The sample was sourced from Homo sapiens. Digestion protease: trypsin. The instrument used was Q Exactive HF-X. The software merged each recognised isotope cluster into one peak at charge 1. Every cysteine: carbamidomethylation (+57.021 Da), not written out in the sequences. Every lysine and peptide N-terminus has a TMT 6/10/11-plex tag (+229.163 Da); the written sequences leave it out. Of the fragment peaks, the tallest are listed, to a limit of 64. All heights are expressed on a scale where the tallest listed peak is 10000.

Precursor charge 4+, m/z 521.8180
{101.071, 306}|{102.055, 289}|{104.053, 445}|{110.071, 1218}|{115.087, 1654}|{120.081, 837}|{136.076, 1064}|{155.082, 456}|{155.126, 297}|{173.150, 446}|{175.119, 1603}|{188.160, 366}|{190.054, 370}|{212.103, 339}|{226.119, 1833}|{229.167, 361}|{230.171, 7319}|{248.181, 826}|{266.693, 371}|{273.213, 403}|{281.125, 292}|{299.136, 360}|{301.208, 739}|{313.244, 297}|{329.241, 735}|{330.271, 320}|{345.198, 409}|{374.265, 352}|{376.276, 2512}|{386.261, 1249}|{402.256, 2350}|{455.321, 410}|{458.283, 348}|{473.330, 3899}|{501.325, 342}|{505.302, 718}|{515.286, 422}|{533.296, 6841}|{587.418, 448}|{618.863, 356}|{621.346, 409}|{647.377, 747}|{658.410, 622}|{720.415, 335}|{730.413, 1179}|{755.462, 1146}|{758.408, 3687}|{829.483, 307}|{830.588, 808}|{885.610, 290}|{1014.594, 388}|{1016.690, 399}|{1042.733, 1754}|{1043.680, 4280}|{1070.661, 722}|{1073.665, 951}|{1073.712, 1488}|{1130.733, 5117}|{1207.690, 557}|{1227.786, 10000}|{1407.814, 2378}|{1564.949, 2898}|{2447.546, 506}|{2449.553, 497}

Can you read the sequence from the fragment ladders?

The precursor has m/z 521.8180 and charge 4+, which gives a neutral mass of 2083.243 Da.

Reading the y ions from the C-terminus, with water plus a proton (19.018) as the start:
y1 376.276: +357.258 = K(+229.16)
y2 473.330: +97.054 = P
y3 830.588: +357.258 = K(+229.16)
y5 1016.690: +186.102 = possibly S + V (order not shown)
y6 1073.712: +57.022 = G
y7 1130.733: +57.021 = G
y8 1227.786: +97.053 = P
Intact peptide (MH+) less the final y ion: 856.46 = a gap of unknown composition

The b-ion series, read from the N-terminus, with a start of 1.007 (one proton):
b1 301.208: +300.201 = A with the terminal +229.16
b2 402.256: +101.048 = T
b3 533.296: +131.040 = M
b5 758.408: +225.112 = possibly P + Q (order not shown)

b 758.408 plus y 1227.786 differs from the neutral mass plus two protons by 99.06 = V

The steps fix ATM[gap 225.112]VPGG[gap 186.102]KPK, where a mass stands for residues that they leave open.

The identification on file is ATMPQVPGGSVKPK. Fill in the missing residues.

225.112 Da is PQ, whose residues add up to 225.111.
186.102 Da is SV, whose residues add up to 186.100.
The whole peptide comes to 2083.243 Da, against 2083.243 measured.

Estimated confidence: 99%
Identified fragments:
101.071	imm. Q
104.053	imm. M
155.082	int(PG)
212.103	int(PGG)
226.119	int(PQ)
230.171	tag ion
273.213	a1+
299.136	int(PGGS)
301.208	b1+
374.265	a2+
376.276	y1+
402.256	b2+
455.321	y2-H2O+
473.330	y2+
505.302	a3+
515.286	b3-H2O+
533.296	b3+
730.413	a5+
755.462	int(PGGSVK)
758.408	b5+
830.588	y3+
1016.690	y5+
1073.712	y6+
1130.733	y7+
1227.786	y8+